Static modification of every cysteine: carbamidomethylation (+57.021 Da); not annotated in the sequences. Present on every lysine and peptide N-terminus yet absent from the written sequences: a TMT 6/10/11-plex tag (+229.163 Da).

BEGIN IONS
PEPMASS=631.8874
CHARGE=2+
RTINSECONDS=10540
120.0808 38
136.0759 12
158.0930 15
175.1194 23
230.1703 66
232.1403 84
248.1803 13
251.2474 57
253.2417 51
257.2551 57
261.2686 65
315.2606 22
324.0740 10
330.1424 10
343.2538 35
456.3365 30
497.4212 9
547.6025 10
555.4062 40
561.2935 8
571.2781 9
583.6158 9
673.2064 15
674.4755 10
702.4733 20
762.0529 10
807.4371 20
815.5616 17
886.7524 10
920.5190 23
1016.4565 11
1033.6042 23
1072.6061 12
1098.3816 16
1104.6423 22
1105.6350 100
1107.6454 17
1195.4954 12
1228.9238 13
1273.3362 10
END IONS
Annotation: {"y1 +R": 175.12, "y2 +G": 232.14, "y5 +LTD": 561.29, "y7 +VF": 807.44, "y8 +I": 920.52, "b1 +L": 343.25, "b2 +I": 456.34, "b3 +V": 555.41, "b4 +F": 702.47, "b5 +L": 815.56, "y1-NH3": 158.09, "y3-NH3": 330.14, "a1": 315.26, "a4": 674.48, "immonium F": 120.08, "whole tag": 230.17}
Candidate: LIVFLTDGR
Probability correct: 75%
Other contenders: IIVFLTDGR - 20%
Neutral mass: 1261.760 Da

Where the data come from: The analysed material came from Mytilus galloprovincialis. The sample: run type: fraction series; material: gills; mixed conditions: control, solvent control (acetone) and TDCPP 10 µg/L at 7 and 28 days; extract: high pH reversed-phase peptide fraction; fraction: fraction 8. Enzymatic digestion was performed using trypsin. Tandem mass spectra were obtained on LTQ Orbitrap Elite.